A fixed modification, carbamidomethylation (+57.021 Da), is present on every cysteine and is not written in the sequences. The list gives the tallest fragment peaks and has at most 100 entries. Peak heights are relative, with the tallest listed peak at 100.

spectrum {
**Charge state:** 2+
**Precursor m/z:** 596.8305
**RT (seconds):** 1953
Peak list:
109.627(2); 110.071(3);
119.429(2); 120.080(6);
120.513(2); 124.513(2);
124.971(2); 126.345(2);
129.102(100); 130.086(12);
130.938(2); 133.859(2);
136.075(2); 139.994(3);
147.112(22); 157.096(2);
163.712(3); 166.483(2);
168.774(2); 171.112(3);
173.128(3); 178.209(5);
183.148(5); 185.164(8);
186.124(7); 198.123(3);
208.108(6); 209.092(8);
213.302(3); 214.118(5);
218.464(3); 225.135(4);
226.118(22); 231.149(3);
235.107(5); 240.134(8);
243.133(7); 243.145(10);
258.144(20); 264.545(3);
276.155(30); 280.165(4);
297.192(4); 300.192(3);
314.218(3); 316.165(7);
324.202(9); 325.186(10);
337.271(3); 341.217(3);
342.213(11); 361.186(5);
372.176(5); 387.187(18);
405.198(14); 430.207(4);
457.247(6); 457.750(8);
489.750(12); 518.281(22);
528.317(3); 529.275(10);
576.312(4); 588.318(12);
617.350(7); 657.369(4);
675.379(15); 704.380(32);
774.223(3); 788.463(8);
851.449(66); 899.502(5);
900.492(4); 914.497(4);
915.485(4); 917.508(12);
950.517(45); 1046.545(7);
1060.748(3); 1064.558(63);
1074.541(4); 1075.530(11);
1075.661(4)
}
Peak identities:
  147.112 y1 +K
  276.155 y2 +E
  405.198 y3 +E
  518.281 y4 +L
  617.350 y5 +V
  704.380 y6 +S
  851.449 y7 +F
  950.517 y8 +V
  1064.558 y9 +N
  243.145 b2 +KN
  342.213 b3 +V
  576.312 b5 +FS
  675.379 b6 +V
  788.463 b7 +L
  917.508 b8 +E
  1046.545 b9 +E
  129.102 y1-H2O
  130.086 y1-NH3
  258.144 y2-H2O
  387.187 y3-H2O
  225.135 b2-H2O
  226.118 b2-NH3
  324.202 b3-H2O
  325.186 b3-NH3
  657.369 b6-H2O
  899.502 b8-H2O
  314.218 a3
  588.318 precursor-NH3++
  186.124 int NV-CO
  214.118 int NV
  235.107 int FS
  243.133 int LE
  300.192 int SVL
  361.186 int NVF
  372.176 int LEE
  120.080 Imm-F
Peptide call: KNVFSVLEEK, 99%
Mods: none
Elemental formula: C54H89N13O17
Backbone bonds with an ion: 9 of 9
Precursor neutral mass: 1191.646 Da
Residues whose order the peaks leave open: none

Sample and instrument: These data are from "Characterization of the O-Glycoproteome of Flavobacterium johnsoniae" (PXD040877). This sample is of Flavobacterium johnsoniae UW101 origin. Conditions of this sample: strain: UW101; extract: SDS-PAGE gel bands, trypsin digest. Digestion enzyme: trypsin. Spectra from Orbitrap Fusion Lumos.